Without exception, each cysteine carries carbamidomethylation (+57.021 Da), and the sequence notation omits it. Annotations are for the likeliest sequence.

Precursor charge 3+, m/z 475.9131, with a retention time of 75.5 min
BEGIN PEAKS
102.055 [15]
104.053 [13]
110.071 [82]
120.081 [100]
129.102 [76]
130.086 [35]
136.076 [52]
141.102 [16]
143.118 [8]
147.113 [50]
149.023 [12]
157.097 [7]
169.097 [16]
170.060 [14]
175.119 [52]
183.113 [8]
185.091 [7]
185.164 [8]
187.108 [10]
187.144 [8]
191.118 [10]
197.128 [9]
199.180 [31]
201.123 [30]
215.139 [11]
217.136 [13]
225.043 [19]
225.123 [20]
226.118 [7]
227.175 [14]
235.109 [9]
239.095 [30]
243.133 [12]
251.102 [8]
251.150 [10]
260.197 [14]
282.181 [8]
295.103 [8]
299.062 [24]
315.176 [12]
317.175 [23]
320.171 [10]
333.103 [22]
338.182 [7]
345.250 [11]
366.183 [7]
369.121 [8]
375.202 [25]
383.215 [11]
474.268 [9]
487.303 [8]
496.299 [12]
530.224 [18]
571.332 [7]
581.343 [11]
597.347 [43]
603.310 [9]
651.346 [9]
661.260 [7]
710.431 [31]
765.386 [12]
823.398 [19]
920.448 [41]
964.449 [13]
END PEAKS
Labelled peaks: y1+ +K (147.113); y2+ +I (260.197); y7+ (823.398); b2+ +AP (169.097); y1-H2O+ (129.102); y1-NH3+ (130.086); a2+ (141.102); internal SIH-H2O (320.171); internal SIH (338.182); internal PPYGD (530.224); internal PPYGDM (661.260); imm M (104.053); imm H (110.071); imm Y (136.076)
Assignment: APSIHPPYGDMIK, very likely
Mods: none | Chemical formula: C65H100N16O18S | Monoisotopic mass: 1424.7122 Da | Backbone bonds with an ion: 4 of 12 | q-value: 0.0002 | Protein: Putative histone h1/h5 (G4V6K8)

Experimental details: Sample: Schistosoma mansoni. Recorded for this sample: material: male head; time: adult, 45 days after mouse infection; sex: male. The peptides come from proteins digested with trypsin.